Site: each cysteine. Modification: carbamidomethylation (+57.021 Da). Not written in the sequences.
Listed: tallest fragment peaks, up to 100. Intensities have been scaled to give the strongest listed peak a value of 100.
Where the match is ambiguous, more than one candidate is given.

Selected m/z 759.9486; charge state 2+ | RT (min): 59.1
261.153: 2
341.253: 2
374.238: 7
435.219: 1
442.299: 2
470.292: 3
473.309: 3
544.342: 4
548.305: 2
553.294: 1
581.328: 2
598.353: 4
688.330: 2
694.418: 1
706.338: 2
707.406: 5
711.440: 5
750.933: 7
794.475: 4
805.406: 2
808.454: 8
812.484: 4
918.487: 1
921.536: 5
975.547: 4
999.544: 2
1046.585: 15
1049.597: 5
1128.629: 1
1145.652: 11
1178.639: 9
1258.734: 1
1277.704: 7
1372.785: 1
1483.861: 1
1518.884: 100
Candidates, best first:
1) KLVEQLTYAVLNK (confidence 99%)
Mods: none
Calculated mass: 1517.8817 Da
Explained intensity: 94%
Bond coverage: 11 of 12
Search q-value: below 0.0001
Protein match: Complement component c3b, tandem duplicate 2 (LOC109047018, A0A8C2FSH7)
Position in protein: 487-499
Measured neutral mass: 1517.883 Da
Identified fragments: 261.153 is y2; 341.253 is b3; 374.238 is y3; 435.219 is internal TYAV; 442.299 is a4; 470.292 is b4; 473.309 is y4; 544.342 is y5; 581.328 is b5-NH3; 598.353 is b5; 694.418 is b6-NH3; 707.406 is y6; 711.440 is b6; 750.933 is prec-H2O++; 794.475 is b7-H2O; 808.454 is y7; 812.484 is b7; 921.536 is y8; 975.547 is b8; 1046.585 is b9; 1049.597 is y9; 1128.629 is b10-NH3; 1145.652 is b10; 1178.639 is y10; 1258.734 is b11; 1277.704 is y11; 1372.785 is b12; 1518.884 is prec

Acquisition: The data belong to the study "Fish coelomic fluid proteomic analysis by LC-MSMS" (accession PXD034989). For digestion, trypsin was used. Measured on timsTOF Pro.